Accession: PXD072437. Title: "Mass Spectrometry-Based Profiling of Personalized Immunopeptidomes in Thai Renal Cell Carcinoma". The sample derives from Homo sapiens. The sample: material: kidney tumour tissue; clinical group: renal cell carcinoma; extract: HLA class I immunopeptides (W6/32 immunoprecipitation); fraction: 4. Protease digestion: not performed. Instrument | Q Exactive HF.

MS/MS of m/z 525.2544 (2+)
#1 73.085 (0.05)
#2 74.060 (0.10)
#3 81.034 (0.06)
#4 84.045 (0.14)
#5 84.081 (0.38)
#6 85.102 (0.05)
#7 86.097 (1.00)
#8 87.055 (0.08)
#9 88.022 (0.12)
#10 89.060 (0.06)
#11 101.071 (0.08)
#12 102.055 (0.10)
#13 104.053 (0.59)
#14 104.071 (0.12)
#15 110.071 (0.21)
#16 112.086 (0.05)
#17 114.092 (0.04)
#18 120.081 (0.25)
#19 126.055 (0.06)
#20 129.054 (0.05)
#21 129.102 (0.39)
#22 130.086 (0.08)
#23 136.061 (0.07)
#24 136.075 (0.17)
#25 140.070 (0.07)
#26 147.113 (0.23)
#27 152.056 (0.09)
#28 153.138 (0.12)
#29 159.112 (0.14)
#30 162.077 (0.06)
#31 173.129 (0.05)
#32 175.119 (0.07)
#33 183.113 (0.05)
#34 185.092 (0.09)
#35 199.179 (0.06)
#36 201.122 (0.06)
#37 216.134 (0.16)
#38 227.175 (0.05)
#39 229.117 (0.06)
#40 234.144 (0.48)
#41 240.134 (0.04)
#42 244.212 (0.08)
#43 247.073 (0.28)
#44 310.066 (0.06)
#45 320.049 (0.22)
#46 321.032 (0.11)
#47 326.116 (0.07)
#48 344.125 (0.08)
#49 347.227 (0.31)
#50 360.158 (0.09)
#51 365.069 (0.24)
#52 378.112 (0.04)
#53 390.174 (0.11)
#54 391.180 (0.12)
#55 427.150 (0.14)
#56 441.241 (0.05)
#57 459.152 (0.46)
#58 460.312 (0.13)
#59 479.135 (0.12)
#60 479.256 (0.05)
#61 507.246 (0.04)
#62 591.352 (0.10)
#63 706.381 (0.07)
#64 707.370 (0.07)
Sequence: (-17.03)-QTMDMIISK (prob. 0.99)
PTMs: cyclisation to pyroglutamate on the N-terminus
Formula: C44H76N10O15S2
Precursor error: +0.9 ppm
Share of listed intensity explained: 61%
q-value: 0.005
Protein: Golgi pH regulator A (GPR89A, B7ZAQ6)
Protein positions: 195-203
Precursor neutral mass: 1048.494 Da
Order taken from the database: Q1-M3
What each peak is:
ion	m/z
Imm-T	74.060
a1	84.045
Imm-K-NH3	84.081
Imm-L/I	86.097
Imm-Q	101.071
Imm-M	104.053
y1-H2O	129.102
y1-NH3	130.086
y1	147.113
internal IS-CO	173.129
internal IS-H2O	183.113
a2	185.092
internal II-CO	199.179
internal IS	201.122
y2-H2O	216.134
internal II	227.175
y2	234.144
internal MD	247.073
b3-H2O	326.116
b3	344.125
y3	347.227
internal DMI	360.158
internal MDM	378.112
b4	459.152
y4	460.312
y5	591.352
y6	706.381